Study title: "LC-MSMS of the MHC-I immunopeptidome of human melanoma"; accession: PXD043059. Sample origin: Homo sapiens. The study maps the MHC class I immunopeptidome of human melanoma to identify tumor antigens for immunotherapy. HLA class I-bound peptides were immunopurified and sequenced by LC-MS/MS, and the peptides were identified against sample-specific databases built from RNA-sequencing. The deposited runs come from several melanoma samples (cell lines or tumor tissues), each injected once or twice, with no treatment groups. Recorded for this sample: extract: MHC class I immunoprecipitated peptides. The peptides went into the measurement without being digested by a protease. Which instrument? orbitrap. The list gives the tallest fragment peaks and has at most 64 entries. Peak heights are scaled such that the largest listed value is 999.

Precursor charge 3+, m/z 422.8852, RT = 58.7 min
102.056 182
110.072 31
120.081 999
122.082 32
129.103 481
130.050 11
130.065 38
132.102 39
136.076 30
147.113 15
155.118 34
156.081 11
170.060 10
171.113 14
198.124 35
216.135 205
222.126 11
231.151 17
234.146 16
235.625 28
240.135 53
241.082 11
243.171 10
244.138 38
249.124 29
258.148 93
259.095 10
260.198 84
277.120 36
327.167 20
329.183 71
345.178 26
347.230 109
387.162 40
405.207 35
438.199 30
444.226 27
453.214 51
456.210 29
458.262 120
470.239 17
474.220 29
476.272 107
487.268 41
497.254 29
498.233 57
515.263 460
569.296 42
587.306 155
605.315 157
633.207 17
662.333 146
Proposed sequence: KEWAFEESKI
How sure: 99%
Also possible: n/a
PTMs: none; Calculated mass: 1265.6292 Da; Error: +3.6 ppm; Matched intensity: 74%; Protein: L-aminoadipate-semialdehyde dehydrogenase-phosphopantetheinyl transferase (AASDHPPT, Q9NRN7); Residues: 226-235; Organism: Homo sapiens; Order not fixed by the main ion series: K1-E2
Interpreted peaks: 102.056 (imm E) | 120.081 (imm F) | 132.102 (y1) | 198.124 (internal-SK-18) | 216.135 (internal-SK) | 240.135 (b2-18) | 241.082 (internal-EE-18) | 243.171 (y2-17) | 249.124 (internal-FE-28) | 258.148 (b2) | 259.095 (internal-EE) | 260.198 (y2) | 277.120 (internal-FE) | 327.167 (internal-ESK-18) | 345.178 (internal-ESK) | 347.230 (y3) | 444.226 (b3) | 458.262 (y4-18) | 474.220 (internal-EESK) | 476.272 (y4) | 487.268 (a4) | 497.254 (b4-18) | 498.233 (b4-17) | 515.263 (b4) | 587.306 (y5-18) | 605.315 (y5) | 662.333 (b5)